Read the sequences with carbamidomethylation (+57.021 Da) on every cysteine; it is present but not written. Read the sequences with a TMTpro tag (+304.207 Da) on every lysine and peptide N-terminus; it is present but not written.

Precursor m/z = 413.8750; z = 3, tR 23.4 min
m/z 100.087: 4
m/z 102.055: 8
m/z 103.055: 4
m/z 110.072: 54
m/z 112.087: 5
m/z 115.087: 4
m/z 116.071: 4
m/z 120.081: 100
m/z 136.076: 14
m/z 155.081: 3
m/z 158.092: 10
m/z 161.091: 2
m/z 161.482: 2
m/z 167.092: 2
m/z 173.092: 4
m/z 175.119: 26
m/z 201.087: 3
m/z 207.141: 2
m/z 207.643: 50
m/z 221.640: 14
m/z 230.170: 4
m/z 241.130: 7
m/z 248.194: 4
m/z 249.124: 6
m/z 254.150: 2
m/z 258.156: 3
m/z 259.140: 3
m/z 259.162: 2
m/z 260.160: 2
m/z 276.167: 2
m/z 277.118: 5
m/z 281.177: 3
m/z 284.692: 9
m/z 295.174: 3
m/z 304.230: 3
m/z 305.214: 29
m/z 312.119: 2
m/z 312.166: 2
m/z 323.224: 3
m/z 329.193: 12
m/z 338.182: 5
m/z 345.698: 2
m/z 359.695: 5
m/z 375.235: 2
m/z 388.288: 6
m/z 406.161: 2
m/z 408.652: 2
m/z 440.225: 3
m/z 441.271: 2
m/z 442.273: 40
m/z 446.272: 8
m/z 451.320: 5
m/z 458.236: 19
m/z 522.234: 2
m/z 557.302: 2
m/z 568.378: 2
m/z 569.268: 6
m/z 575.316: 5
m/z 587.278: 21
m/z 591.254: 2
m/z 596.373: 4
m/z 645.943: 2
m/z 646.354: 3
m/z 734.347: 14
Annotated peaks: [(175.119, "y1 +R"), (522.234, "y4 +EAM(+15.99)"), (442.273, "b1 +H"), (221.640, "b1^2"), (295.174, "b2^2 +F"), (359.695, "b3^2 +E"), (158.092, "y1-NH3"), (258.156, "y2-CH4SO"), (329.193, "y3-CH4SO"), (458.236, "y4-CH4SO"), (587.278, "y5-CH4SO"), (734.347, "y6-CH4SO"), (173.092, "int(EA-CO)"), (201.087, "int(EA)"), (249.124, "int(FE-CO)"), (277.118, "int(FE)"), (406.161, "int(FEE)"), (102.055, "imm(E)"), (110.072, "imm(H)"), (112.087, "imm(R-NH3)"), (120.081, "imm(F)"), (305.214, "cleaved tag")]
Possible peptides: {"HFEEAM(+15.99)R": "80%", "something else": "20%"}
Neutral mass: 1238.603 Da

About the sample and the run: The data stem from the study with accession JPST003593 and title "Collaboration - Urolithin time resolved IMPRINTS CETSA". This one is from Homo sapiens. Time-resolved IMPRINTS-CETSA was used to profile changes in protein thermal stability and abundance in HEK293 cells treated with urolithin. Cells from three biological replicates treated with DMSO or urolithin for 30 min, 2 h, 6 h and 12 h were heated and multiplexed with TMT16 labels, and each multiplex was fractionated before LC-MS. Experimental condition: strain: HEK293; material: cells; fraction: 2. The enzyme used for digestion was trypsin. MS/MS on Q Exactive, fragmentation by HCD.